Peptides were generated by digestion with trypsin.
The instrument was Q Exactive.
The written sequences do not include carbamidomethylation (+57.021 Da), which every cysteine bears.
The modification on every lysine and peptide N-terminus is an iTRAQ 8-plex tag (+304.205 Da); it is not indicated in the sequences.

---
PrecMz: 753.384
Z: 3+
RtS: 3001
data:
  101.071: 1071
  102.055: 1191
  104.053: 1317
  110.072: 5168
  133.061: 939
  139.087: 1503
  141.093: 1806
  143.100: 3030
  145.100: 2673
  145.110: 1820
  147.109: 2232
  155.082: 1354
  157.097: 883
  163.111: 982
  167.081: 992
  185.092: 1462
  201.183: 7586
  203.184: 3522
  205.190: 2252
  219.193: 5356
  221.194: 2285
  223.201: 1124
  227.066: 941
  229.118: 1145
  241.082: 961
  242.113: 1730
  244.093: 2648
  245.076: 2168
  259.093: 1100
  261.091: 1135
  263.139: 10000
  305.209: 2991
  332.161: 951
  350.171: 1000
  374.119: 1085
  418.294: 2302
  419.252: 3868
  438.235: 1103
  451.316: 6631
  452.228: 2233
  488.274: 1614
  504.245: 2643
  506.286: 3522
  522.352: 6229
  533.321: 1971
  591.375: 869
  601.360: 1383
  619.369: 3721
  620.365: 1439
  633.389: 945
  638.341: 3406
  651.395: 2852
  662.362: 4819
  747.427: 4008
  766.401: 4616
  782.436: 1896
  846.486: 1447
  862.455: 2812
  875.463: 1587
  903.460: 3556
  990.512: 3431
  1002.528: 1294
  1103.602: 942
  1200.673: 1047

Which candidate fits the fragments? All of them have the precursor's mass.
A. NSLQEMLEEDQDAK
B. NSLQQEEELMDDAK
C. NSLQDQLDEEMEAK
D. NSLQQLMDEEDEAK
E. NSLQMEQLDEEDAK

C (NSLQDQLDEEMEAK).

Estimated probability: 0.99
Explained peaks: 451.316 -> y(1); 522.352 -> y(2); 747.427 -> b(4); 419.252 -> b(1); 619.369 -> b(3); 506.286 -> b(2); 990.512 -> b(6); 305.209 -> tag ion; 651.395 -> y(3); 862.455 -> b(5); 782.436 -> y(4); 488.274 -> b(2)-18; 601.360 -> b(3)-18; 104.053 -> imm(M); 102.055 -> imm(E); 374.119 -> int DEE; 101.071 -> imm(Q); 633.389 -> y(3)-18; 1103.602 -> b(7); 591.375 -> a(3)